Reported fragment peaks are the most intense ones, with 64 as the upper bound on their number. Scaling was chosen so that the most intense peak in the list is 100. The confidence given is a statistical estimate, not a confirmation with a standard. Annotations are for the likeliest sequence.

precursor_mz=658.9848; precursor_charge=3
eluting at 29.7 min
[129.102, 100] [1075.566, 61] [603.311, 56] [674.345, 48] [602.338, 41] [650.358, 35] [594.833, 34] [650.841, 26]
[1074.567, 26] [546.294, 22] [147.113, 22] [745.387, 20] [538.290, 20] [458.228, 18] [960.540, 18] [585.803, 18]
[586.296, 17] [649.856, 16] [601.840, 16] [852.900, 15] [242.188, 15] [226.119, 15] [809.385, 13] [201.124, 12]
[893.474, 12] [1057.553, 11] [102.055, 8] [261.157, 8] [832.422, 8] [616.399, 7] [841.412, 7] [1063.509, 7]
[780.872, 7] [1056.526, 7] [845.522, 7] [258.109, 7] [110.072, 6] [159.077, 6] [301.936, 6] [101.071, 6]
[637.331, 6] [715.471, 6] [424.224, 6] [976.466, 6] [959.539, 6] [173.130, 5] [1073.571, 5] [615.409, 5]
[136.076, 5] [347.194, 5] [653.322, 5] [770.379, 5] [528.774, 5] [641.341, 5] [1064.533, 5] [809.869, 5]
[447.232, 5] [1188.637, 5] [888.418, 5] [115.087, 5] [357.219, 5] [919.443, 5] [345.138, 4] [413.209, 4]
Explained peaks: y1 at 147.113 | y5 at 546.294 | y6 at 603.311 | y7 at 674.345 | y8 at 745.387 | y9 at 832.422 | y10 at 919.443 | y11 at 976.466 | y12 at 1063.509 | b2 at 201.124 | b4 at 458.228 | b7 at 770.379 | b8 at 841.412 | y1-H2O at 129.102 | a2 at 173.130 | internal AGP at 226.119 | immonium Q at 101.071 | immonium E at 102.055
Candidate: LSEQPQSAASGSSAAGPSQSK
Reliability: 99%
Mods: none; Elemental formula: C79H131N25O34; Theoretical neutral mass: 1973.9290 Da; From protein: SWI/SNF-related matrix-associated actin-dependent regulator of chromatin subfamily A-like protein 1 (Smarcal1, Q8BJL0); Residues: 28-48; Measured neutral mass: 1973.933 Da

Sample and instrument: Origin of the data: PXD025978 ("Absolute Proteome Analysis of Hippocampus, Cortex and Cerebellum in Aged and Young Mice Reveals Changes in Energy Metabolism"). Source organism: Mus musculus. The sample: strain: C57BL/10J; extract: SDS lysate, MED FASP LysC and trypsin digest. Peptides were produced with trypsin as the protease. The spectra come from Q Exactive HF, and fragmentation was by HCD.